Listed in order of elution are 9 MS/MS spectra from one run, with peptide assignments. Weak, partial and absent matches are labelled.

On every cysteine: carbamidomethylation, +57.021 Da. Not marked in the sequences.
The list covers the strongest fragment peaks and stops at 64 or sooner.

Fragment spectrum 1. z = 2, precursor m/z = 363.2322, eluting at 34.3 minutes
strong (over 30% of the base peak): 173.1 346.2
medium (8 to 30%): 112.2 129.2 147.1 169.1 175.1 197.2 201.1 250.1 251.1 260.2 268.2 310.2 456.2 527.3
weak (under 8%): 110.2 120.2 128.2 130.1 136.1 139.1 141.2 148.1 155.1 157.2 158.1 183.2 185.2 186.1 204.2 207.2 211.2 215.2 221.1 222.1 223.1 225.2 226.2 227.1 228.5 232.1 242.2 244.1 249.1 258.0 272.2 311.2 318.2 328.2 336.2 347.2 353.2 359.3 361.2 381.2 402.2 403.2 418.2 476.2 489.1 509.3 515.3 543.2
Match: none found

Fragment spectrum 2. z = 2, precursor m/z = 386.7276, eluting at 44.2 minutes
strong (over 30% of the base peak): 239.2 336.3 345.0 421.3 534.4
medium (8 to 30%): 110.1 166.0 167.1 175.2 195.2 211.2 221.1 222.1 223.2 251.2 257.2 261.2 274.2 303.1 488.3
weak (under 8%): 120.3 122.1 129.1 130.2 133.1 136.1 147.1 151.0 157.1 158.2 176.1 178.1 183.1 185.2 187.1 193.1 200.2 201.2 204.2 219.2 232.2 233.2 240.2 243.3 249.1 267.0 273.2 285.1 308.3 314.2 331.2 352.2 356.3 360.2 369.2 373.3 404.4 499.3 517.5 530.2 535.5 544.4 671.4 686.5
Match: unknown

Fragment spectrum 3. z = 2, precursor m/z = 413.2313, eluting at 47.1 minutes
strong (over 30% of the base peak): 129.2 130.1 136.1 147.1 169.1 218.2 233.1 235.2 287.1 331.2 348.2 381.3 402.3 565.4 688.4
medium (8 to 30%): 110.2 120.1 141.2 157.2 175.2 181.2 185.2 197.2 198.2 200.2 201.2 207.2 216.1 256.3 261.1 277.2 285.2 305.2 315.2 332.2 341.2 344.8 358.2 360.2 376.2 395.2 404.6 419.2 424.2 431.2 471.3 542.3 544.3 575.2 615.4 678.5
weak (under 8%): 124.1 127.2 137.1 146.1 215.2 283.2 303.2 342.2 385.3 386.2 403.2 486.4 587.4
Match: M[Oxidation]LYALAK
Conf.: very strong, 99%
Chemical formula: C38H64N8O10S
Explained intensity: 44%
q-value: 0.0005
Fragment matches: a2 (233.1), y2 (218.2), y5 (565.4), y1-H2O (129.2), y1 (147.1), y4 (402.3), imm. Y (136.1), y3 (331.2), y2-H2O (200.2), y6 (678.5), b3 (424.2), b2 (261.1), a1 (120.1), y4 isotope (403.2), y5 2+ (283.2), y4-NH3 (385.3)

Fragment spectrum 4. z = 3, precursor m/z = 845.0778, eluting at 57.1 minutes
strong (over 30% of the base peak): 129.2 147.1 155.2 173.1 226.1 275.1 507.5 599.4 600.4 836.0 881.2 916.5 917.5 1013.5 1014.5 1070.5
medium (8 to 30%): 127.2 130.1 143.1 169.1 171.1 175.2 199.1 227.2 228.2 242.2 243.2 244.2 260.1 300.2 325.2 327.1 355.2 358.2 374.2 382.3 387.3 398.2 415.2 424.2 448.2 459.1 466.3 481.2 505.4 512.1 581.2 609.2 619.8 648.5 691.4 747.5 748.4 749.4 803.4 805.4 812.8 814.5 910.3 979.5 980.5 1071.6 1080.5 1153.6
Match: unassigned

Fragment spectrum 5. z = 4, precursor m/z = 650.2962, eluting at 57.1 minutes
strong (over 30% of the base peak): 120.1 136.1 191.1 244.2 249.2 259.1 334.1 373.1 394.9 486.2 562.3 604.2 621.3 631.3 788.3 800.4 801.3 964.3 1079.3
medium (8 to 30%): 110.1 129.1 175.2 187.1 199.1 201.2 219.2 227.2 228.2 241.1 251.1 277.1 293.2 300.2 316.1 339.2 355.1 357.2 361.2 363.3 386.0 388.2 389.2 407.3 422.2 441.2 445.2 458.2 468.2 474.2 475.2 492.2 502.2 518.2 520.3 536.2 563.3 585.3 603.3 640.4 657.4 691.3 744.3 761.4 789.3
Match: WQELDGAPRVTEHDTSDGEHYR
Conf.: weak, 45%
Fragment matches: imm. Y (136.1), y9 (1079.3), b7 (800.4), y4 (604.2), y8 (964.3), y3 (475.2), imm. H (110.1), y1 (175.2), y3-NH3 (458.2)

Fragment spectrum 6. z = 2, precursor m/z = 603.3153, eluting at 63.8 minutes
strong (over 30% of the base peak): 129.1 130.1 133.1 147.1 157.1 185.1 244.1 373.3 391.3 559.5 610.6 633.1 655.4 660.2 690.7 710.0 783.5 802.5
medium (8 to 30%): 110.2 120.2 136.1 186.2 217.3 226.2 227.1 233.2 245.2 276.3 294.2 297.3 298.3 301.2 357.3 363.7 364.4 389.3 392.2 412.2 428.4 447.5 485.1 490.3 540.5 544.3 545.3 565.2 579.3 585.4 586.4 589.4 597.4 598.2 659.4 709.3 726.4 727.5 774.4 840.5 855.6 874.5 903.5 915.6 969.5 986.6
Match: no reliable match

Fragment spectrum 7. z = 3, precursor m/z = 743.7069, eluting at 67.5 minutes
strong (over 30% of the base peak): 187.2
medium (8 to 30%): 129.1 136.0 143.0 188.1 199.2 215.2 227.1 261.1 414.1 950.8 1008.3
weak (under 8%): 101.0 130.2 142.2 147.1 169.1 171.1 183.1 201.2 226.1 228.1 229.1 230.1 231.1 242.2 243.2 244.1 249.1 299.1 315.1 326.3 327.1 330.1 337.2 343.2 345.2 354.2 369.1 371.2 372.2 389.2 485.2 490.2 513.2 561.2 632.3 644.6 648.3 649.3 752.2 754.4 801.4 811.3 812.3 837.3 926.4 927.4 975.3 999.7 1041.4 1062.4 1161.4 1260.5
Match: unknown

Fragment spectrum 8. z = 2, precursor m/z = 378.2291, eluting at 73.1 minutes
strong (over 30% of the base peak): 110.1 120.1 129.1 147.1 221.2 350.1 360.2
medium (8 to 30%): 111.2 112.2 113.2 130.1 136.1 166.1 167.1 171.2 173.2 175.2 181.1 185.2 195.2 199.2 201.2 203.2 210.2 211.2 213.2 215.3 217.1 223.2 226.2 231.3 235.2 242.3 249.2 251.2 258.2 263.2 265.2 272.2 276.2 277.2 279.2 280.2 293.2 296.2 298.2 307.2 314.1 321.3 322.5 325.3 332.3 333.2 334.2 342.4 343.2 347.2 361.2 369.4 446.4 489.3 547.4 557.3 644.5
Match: unidentified

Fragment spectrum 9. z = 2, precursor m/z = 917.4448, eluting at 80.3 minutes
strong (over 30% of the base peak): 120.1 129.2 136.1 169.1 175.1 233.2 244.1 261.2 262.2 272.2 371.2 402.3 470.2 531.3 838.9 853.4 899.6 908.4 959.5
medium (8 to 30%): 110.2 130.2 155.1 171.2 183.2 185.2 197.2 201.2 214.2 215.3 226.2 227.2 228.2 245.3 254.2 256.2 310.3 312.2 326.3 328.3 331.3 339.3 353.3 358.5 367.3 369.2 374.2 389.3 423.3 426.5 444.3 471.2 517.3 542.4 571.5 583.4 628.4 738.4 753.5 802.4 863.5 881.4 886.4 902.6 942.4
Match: unknown

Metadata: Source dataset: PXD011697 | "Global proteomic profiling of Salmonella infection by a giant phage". Sampled organism(s): Salmonella phage SPN3US. Sample details: material: cells; medium: M9CA medium with glucose. Digestion was done with trypsin. Mass spectrometer used: Orbitrap Fusion Lumos. Expect fragment mass errors of up to 0.5 m/z.